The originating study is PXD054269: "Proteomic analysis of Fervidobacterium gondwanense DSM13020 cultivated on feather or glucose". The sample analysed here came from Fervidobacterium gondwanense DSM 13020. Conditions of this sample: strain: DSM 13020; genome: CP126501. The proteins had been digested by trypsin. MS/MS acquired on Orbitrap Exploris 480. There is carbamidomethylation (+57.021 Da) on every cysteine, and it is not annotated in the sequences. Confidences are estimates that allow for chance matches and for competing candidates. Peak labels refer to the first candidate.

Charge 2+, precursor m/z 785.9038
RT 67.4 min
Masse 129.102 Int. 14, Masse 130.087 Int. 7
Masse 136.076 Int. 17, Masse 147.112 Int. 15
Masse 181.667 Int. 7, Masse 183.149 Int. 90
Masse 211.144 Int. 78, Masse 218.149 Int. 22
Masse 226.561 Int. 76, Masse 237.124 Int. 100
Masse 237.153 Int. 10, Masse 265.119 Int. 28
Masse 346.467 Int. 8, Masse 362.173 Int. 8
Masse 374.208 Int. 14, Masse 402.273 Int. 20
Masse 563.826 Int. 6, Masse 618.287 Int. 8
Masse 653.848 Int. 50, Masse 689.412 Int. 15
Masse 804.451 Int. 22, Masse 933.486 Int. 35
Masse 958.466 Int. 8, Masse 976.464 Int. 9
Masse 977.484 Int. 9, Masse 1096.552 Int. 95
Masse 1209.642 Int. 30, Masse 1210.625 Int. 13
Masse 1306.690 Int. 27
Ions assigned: 147.112 y1, 218.149 y2, 402.273 y4, 689.412 y7, 804.451 y8, 933.486 y9, 1096.552 y10, 1209.642 y11, 1306.690 y12, 653.848 y12^2, 265.119 b2, 362.173 b3, 129.102 y1-18, 130.087 y1-17, 237.124 a2, 183.149 internal-PL-28, 211.144 internal-PL, 374.208 internal-YPL, 136.076 Y immonium
Call: TYPLYEDSSIALAK
Match confidence: high
PTMs: none | Precursor error: +0.3 ppm | Backbone bonds with an ion: 9 of 13